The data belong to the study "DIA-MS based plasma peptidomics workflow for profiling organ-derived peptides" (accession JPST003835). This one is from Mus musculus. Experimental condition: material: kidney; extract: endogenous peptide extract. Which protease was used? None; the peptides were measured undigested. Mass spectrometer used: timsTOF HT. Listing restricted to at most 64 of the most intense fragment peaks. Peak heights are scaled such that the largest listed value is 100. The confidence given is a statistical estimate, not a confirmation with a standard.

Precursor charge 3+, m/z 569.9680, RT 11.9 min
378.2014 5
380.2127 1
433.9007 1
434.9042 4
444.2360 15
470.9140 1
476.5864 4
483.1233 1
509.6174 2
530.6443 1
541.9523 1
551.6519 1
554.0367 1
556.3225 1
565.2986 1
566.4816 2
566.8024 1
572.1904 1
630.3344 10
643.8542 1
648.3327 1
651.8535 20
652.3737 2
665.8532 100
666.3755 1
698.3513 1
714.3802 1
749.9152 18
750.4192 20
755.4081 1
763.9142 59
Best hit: RKGNYAERVGAGAPVY (90%)
Modifications: none
Error: -1.8 ppm
Explained intensity: 63%
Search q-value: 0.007
Precursor neutral mass: 1706.882 Da
Marked peaks: 665.8532 = b13^2+; 763.9142 = b15^2+; 630.3344 = b12^2+; 378.2014 = y3; 714.3802 = b14^2+; 755.4081 = b15-NH3^2+